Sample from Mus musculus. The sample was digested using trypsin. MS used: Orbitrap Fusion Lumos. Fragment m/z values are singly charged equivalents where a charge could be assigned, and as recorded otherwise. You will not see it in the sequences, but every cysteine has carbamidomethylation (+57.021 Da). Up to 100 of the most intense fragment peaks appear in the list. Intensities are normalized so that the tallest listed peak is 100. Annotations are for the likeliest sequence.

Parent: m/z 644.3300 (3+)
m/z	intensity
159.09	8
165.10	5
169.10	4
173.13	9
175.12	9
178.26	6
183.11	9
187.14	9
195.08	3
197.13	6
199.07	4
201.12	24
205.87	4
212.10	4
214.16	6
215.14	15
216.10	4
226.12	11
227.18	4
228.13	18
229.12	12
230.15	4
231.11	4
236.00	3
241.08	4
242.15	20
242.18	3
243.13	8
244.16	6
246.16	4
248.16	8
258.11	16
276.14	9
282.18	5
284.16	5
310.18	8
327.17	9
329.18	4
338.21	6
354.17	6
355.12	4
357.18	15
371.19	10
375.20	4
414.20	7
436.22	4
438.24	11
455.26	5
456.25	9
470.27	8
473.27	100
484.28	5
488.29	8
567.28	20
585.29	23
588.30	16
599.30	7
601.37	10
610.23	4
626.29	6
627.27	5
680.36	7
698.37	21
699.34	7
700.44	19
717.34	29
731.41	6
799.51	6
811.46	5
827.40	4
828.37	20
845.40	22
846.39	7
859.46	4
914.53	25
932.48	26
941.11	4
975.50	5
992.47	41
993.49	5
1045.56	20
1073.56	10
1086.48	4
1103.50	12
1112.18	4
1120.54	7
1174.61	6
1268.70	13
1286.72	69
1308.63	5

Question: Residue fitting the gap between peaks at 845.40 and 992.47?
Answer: The spacing comes out at 147.07. That corresponds to phenylalanine (F), residue mass 147.07.

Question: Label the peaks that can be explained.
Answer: 201.12 = a2, 214.16 = internal LQ-CO, 215.14 = internal EI-CO, 226.12 = internal PQ, 227.18 = internal IL, 228.13 = y4-H2O 2+, 229.12 = b2, 230.15 = y2-H2O, 242.15 = internal LQ, 243.13 = internal EI, 248.16 = y2, 258.11 = internal QE, 276.14 = internal QF, 310.18 = b3-H2O, 327.17 = internal PQT, 357.18 = internal VQE, 371.19 = internal QEI, 414.20 = y7-H2O 2+, 438.24 = b4-H2O, 455.26 = y4-H2O, 456.25 = b4, 470.27 = internal VQEI, 473.27 = y4, 567.28 = b5-H2O, 585.29 = b5, 588.30 = y5, 680.36 = b6-H2O, 698.37 = b6, 699.34 = y6-H2O, 717.34 = y6, 811.46 = b7, 828.37 = y7-NH3, 845.40 = y7, 992.47 = y8, 1103.50 = y9-NH3, 1120.54 = y9

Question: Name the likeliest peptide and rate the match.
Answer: EVVQEILQFQEDPQTK - 0.99

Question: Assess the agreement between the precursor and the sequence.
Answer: The theoretical m/z is 644.3301, which gives an error of -0.1 ppm.

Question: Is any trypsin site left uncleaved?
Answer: Zero missed sites.

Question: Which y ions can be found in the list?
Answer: y2, y4, y5, y6, y7, y8 and y9.